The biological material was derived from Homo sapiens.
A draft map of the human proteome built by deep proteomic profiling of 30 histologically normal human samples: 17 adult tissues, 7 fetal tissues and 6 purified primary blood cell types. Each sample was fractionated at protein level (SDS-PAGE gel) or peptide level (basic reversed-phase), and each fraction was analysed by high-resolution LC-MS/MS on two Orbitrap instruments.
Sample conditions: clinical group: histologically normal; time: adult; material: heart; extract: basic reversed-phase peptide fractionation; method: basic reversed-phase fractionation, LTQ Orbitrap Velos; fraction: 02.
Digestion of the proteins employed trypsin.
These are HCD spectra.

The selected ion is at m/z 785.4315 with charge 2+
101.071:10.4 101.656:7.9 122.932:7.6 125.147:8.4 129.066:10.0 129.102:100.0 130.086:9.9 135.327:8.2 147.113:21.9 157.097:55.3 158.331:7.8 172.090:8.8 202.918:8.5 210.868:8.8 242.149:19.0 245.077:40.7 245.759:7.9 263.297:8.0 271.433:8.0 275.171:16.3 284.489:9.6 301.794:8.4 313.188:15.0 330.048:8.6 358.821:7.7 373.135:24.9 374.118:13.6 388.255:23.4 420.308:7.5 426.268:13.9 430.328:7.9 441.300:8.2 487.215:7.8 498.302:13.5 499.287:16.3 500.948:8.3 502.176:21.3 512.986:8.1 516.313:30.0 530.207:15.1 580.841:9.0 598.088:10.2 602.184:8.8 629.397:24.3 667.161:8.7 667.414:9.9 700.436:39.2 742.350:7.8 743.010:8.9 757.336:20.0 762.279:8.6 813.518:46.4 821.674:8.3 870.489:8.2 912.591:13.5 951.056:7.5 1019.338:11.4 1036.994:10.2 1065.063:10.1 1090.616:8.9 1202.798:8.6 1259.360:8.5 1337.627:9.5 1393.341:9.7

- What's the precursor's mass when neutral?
  1568.848 Da, found by subtracting 1.00728 from the m/z and multiplying the difference by 2.

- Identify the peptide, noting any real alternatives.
  [Carbamyl]-IEDEQVLALQLQK
Estimated confidence: very strong

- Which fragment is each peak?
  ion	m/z
immonium Q	101.07
a1	129.10
y1-NH3	130.09
y1	147.11
b1	157.10
internal LQ	242.15
internal ED	245.08
y2	275.17
internal ALQ	313.19
internal DEQ	373.14
internal EDE	374.12
y3	388.26
internal LALQ	426.27
y4-H2O	498.30
y4-NH3	499.29
internal EDEQ	502.18
y4	516.31
b4	530.21
y5	629.40
y6	700.44
b6	757.34
y7	813.52
y8	912.59

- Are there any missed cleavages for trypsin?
  No, none.

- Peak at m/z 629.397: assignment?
  It is y5 at m/z 629.397: the last 5 residues (LQLQK), charge 1+.